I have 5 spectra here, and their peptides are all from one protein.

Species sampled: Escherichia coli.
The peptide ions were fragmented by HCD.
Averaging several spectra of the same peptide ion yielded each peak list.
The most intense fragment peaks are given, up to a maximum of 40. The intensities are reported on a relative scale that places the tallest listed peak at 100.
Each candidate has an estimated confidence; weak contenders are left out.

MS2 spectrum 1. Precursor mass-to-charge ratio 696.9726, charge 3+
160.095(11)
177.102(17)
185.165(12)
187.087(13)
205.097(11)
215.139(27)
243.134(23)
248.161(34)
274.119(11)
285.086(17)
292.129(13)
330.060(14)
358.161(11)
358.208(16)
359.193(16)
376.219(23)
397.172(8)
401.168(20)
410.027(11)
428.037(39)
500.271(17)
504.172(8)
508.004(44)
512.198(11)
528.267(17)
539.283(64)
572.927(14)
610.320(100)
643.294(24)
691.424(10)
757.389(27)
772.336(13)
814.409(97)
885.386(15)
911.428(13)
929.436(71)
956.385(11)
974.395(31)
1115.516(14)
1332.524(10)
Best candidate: IEDGLDESDWDGFAYQTK
Match probability: 99%
Fragment assignments:
248.161 → y2
376.219 → y3
539.283 → y4
610.320 → y5
757.389 → y6
814.409 → y7
929.436 → y8
1115.516 → y9
243.134 → b2
358.161 → b3
528.267 → b5
643.294 → b6
772.336 → b7
974.395 → b9
1332.524 → b12
358.208 → y3-H2O
359.193 → y3-NH3
911.428 → y8-H2O
397.172 → b4-H2O
956.385 → b9-H2O
215.139 → a2
500.271 → a5
177.102 → internal GF-CO
205.097 → internal GF
292.129 → internal YQ
401.168 → internal DGLD
504.172 → internal SDWD

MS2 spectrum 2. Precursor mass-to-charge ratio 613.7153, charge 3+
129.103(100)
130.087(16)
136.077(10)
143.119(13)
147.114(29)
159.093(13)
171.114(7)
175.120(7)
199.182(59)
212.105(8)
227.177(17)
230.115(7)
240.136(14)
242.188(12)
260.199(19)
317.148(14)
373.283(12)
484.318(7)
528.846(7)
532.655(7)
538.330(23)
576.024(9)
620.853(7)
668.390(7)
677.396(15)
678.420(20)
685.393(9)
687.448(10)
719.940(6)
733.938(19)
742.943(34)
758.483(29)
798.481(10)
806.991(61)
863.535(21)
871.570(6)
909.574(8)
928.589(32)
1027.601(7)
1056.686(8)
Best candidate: ILKEGIEKGIANSILIK
Match probability: 99%
Fragment assignments:
147.114 → y1
260.199 → y2
373.283 → y3
687.448 → y6
758.483 → y7
871.570 → y8
928.589 → y9
1056.686 → y10
528.846 → y10++
678.420 → y13++
742.943 → y14++
806.991 → y15++
538.330 → y15+++
863.535 → y16++
576.024 → y16+++
227.177 → b2
484.318 → b4
677.396 → b13++
733.938 → b14++
129.103 → y1-H2O
130.087 → y1-NH3
242.188 → y2-H2O
798.481 → y15-NH3++
668.390 → b13-H2O++
199.182 → a2
143.119 → internal GI-CO
171.114 → internal GI

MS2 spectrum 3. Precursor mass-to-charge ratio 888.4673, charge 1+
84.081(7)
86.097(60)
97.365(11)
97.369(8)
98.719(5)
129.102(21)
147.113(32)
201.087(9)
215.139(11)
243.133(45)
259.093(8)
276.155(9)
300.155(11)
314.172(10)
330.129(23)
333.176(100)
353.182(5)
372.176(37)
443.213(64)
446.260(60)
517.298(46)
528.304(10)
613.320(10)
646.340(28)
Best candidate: IEEALGEK
Match probability: 99%
Fragment assignments:
147.113 → y1
276.155 → y2
333.176 → y3
446.260 → y4
517.298 → y5
646.340 → y6
243.133 → b2
372.176 → b3
443.213 → b4
613.320 → b6
129.102 → y1-H2O
215.139 → a2
201.087 → internal EA
259.093 → internal EE
300.155 → internal LGE
314.172 → internal EAL
330.129 → internal EEA
84.081 → imm(K-NH3)
86.097 → imm(L/I)

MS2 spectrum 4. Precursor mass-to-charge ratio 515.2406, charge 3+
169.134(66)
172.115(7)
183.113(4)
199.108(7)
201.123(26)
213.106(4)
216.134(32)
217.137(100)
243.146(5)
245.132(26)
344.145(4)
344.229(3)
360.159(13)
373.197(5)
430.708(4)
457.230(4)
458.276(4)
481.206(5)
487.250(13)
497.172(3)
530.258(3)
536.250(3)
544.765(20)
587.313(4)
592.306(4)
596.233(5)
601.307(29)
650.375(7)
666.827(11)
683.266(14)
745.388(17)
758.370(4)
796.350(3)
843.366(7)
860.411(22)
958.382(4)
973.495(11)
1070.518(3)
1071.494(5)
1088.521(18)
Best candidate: IMIDLDGTENKS(ph)K
Match probability: 95%
Other candidates: IMIDLDGT(ph)ENKSK (prob. 5%)
The doubt is over which residue is modified.
Fragment assignments (top candidate):
843.366 → y7
958.382 → y8
1071.494 → y9
536.250 → y9++
245.132 → b2
758.370 → b7
216.134 → y2-H3PO4
344.229 → y3-H3PO4
458.276 → y4-H3PO4
587.313 → y5-H3PO4
745.388 → y7-H3PO4
373.197 → y7-H3PO4++
860.411 → y8-H3PO4
430.708 → y8-H3PO4++
973.495 → y9-H3PO4
487.250 → y9-H3PO4++
1088.521 → y10-H3PO4
544.765 → y10-H3PO4++
601.307 → y11-H3PO4++
666.827 → y12-H3PO4++
217.137 → a2
243.146 → internal NK
344.145 → internal DLD
360.159 → internal MID
457.230 → internal IDLD

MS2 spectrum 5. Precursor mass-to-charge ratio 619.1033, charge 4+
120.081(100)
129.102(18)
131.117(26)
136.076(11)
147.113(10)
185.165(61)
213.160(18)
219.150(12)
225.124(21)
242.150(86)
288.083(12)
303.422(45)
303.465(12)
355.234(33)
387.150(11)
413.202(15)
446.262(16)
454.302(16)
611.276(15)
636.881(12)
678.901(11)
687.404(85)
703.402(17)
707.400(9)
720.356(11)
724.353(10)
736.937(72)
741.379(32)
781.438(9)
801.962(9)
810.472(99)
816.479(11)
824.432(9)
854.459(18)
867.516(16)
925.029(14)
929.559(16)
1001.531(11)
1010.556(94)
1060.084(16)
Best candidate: IQLVGDDLFVTNTKILKEGIEK
Match probability: 99%
Fragment assignments:
147.113 → y1
446.262 → y4
703.402 → y6
816.479 → y7
929.559 → y8
636.881 → y11++
687.404 → y12++
736.937 → y13++
810.472 → y14++
1010.556 → y18++
1060.084 → y19++
242.150 → b2
355.234 → b3
454.302 → b4
741.379 → b7
854.459 → b8
1001.531 → b9
129.102 → y1-H2O
801.962 → y14-NH3++
225.124 → b2-NH3
724.353 → b7-NH3
185.165 → internal LV-CO
213.160 → internal LV
288.083 → internal GDD
387.150 → internal VGDD
120.081 → imm(F)

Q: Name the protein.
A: Enolase (eno, P0A6P9).

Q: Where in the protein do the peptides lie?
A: IMIDLDGTENKSK (93-105), IEDGLDESDWDGFAYQTK (289-306), IQLVGDDLFVTNTKILKEGIEK (312-333), ILKEGIEKGIANSILIK (326-342), IEEALGEK (412-419).

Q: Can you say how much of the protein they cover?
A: 70 of 432 residues; coverage 16%.